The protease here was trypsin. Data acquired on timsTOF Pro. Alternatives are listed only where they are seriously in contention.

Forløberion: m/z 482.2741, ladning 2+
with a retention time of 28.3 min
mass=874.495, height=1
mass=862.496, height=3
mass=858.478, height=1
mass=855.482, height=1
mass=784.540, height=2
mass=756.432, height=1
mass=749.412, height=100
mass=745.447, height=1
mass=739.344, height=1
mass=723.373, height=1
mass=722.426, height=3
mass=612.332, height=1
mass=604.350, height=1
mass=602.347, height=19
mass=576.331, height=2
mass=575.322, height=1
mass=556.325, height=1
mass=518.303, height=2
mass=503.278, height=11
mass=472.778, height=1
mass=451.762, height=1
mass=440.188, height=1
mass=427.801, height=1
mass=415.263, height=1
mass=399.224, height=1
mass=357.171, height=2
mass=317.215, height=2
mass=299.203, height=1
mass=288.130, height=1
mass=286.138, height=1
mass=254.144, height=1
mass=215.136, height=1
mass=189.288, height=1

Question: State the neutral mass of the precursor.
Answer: It is 962.534 Da, since (m/z − 1.00728) × 2 gives that value.

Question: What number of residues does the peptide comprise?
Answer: Length: 9 residues.

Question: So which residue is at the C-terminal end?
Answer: Alanine (A)

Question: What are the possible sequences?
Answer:
#1 TIFVTQIAA (confidence 99%)

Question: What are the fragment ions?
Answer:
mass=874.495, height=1 b(8)
mass=862.496, height=3 y(8)
mass=858.478, height=1 unassigned
mass=855.482, height=1 unassigned
mass=784.540, height=2 unassigned
mass=756.432, height=1 unassigned
mass=749.412, height=100 y(7)
mass=745.447, height=1 unassigned
mass=739.344, height=1 unassigned
mass=723.373, height=1 unassigned
mass=722.426, height=3 unassigned
mass=612.332, height=1 unassigned
mass=604.350, height=1 unassigned
mass=602.347, height=19 y(6)
mass=576.331, height=2 unassigned
mass=575.322, height=1 unassigned
mass=556.325, height=1 unassigned
mass=518.303, height=2 unassigned
mass=503.278, height=11 y(5)
mass=472.778, height=1 unassigned
mass=451.762, height=1 unassigned
mass=440.188, height=1 unassigned
mass=427.801, height=1 unassigned
mass=415.263, height=1 unassigned
mass=399.224, height=1 unassigned
mass=357.171, height=2 unassigned
mass=317.215, height=2 unassigned
mass=299.203, height=1 unassigned
mass=288.130, height=1 unassigned
mass=286.138, height=1 unassigned
mass=254.144, height=1 unassigned
mass=215.136, height=1 b(2)
mass=189.288, height=1 unassigned